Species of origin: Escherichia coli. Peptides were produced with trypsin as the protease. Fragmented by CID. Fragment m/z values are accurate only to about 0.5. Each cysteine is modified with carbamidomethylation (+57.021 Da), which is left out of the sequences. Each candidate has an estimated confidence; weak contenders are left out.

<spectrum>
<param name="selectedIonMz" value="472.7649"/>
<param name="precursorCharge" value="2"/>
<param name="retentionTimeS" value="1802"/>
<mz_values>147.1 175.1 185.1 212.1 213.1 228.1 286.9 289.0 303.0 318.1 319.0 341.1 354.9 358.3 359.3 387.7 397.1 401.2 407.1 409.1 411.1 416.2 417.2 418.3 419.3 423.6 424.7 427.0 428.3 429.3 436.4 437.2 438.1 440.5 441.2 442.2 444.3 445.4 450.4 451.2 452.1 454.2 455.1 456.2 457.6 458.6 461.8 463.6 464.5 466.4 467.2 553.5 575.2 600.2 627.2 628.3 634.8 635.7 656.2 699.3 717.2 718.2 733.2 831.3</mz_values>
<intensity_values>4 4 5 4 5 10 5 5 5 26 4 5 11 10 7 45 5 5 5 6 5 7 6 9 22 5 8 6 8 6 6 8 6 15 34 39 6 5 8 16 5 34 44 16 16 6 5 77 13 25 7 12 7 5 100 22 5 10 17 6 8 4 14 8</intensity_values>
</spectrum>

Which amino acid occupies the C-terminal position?
K (lysine).

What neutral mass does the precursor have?
The m/z less the proton mass (1.00728), all multiplied by 2, is 943.515 Da.

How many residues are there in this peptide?
Number of residues: 9.

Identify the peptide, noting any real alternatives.
IGM[Oxidation]PIVNGK
Probability: 98%

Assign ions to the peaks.
627.2 y6, 463.6 parent-H2O^2, 387.7 y7^2, 318.1 b3 or y3, 628.3 y6+i, 831.3 y8, 416.2 y8^2, 397.1 b4-H2O, 147.1 y1

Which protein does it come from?
NAD-dependent dihydropyrimidine dehydrogenase subunit PreA (preA, Q8X643), residues 215 to 223.